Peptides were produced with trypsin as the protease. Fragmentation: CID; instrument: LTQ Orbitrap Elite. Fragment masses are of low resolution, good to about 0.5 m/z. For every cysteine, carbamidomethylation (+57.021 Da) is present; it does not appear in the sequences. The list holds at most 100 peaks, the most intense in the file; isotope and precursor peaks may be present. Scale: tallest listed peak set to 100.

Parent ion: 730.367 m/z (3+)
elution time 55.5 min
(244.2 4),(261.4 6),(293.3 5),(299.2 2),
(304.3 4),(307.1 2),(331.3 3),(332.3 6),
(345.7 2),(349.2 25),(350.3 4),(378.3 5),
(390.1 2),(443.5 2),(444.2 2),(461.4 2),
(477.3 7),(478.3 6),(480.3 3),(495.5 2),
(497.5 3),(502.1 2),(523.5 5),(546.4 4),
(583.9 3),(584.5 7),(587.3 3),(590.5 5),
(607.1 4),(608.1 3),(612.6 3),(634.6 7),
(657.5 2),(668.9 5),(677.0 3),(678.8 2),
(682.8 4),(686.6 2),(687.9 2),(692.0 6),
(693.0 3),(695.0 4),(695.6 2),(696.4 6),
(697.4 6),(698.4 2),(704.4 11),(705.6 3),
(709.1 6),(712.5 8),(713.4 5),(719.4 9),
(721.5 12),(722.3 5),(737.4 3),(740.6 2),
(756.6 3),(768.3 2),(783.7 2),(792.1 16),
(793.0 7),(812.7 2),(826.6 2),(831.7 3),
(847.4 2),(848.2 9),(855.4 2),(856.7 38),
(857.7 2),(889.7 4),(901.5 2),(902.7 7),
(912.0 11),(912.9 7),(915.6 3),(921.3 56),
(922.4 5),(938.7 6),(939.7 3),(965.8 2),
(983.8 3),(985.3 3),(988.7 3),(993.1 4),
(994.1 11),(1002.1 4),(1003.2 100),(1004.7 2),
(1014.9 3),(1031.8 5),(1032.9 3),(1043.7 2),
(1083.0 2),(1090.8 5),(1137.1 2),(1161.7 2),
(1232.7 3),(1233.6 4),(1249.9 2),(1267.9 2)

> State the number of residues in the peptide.
Length: 18 residues.

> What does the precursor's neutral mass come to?
That works out to 2188.079 Da: (m/z − 1.00728) × 3.

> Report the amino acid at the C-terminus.
Lysine, written K.

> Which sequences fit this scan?
- NAYEESLDHLETLKRENK, 0.99

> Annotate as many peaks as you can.
261.4 (y2), 349.2 (b3), 350.3 (b3 M+1), 546.4 (y4), 792.1 (y13^2+), 856.7 (y14^2+), 912.0 (y15-18^2+), 921.3 (y15^2+), 1267.9 (y10)

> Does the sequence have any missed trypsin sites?
2 found, after K14 and R15.

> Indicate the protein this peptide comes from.
Myosin-1 (Myh1, Q5SX40), residues 1493 to 1510.